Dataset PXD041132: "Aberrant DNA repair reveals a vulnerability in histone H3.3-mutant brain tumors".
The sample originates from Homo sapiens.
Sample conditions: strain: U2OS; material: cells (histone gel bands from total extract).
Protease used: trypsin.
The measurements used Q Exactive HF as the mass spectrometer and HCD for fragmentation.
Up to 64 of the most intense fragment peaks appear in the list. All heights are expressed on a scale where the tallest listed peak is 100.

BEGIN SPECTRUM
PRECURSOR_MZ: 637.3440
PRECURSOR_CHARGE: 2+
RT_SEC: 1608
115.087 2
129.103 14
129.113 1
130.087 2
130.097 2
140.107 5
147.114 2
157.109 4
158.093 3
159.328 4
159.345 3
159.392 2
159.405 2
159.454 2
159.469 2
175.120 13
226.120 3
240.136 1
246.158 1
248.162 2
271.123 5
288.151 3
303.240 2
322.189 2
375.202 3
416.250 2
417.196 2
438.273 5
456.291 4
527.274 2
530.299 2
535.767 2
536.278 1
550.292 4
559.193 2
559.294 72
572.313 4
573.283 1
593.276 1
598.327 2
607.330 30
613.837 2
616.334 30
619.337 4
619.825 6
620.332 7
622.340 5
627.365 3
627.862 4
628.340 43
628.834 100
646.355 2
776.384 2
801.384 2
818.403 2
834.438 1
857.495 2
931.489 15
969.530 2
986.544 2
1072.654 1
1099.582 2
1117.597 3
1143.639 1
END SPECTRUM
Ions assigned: 175.12 (y1+); 456.29 (y3+); 857.50 (y7+); 986.54 (y8+); 288.15 (b2+); 417.20 (b3+); 818.40 (b7+); 1099.58 (b9+); 550.29 (b9++); 157.11 (y1-H2O+); 158.09 (y1-NH3+); 969.53 (y8-NH3+); 271.12 (b2-NH3+); 801.38 (b7-NH3+); 628.34 (parent-H2O++); 628.83 (parent-NH3++); 129.11 (immonium R)
Best match: MREASSRPK(prop)R (speculative, 35%)